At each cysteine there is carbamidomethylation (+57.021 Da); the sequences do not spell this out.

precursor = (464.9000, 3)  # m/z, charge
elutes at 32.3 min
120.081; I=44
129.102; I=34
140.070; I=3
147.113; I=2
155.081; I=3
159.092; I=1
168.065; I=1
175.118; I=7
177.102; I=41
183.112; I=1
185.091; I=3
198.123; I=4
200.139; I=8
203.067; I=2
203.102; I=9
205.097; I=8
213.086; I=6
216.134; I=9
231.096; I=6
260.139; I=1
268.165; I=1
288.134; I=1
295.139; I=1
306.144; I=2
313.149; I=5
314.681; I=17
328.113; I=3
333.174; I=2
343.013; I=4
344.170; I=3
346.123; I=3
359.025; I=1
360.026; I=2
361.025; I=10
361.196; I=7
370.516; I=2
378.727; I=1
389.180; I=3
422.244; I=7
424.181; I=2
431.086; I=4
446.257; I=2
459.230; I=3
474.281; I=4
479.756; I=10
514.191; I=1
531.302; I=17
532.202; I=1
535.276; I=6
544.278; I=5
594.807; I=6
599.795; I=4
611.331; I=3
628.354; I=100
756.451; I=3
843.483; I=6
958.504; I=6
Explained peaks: 175.118 y1; 361.196 y2; 474.281 y3; 531.302 y4; 628.354 y5; 314.681 y5 2+; 756.451 y6; 378.727 y6 2+; 843.483 y7; 422.244 y7 2+; 958.504 y8; 479.756 y8 2+; 544.278 y9 2+; 594.807 y10 2+; 205.097 b2; 306.144 b3; 344.170 y2-NH3; 611.331 y5-NH3; 535.276 y9-H2O 2+; 288.134 b3-H2O; 532.202 b5-H2O; 177.102 a2; 459.230 precursor-NH3 3+; 155.081 internal-PG; 198.123 internal-SK-H2O; 203.067 internal-DS; 203.102 internal-TE-CO; 213.086 internal-TE-H2O; 216.134 internal-SK; 231.096 internal-TE; 268.165 internal-PGI; 328.113 internal-TED-H2O; 346.123 internal-TED; 120.081 immonium F; 159.092 immonium W
Putative IDs:
1. GFTEDSKPGIWR - near certain, 99%
Elemental formula: C63H93N17O19; Monoisotopic mass: 1391.6834 Da; Explained intensity: 79%; Protein: E3 ubiquitin-protein ligase pellino homolog 1 (PELI1, Q96FA3); Position in protein: 196-207; Measured neutral mass: 1391.678 Da; Order not shown by the fragments: G1-F2

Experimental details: The sample analysed here came from Homo sapiens. Fragmented by HCD.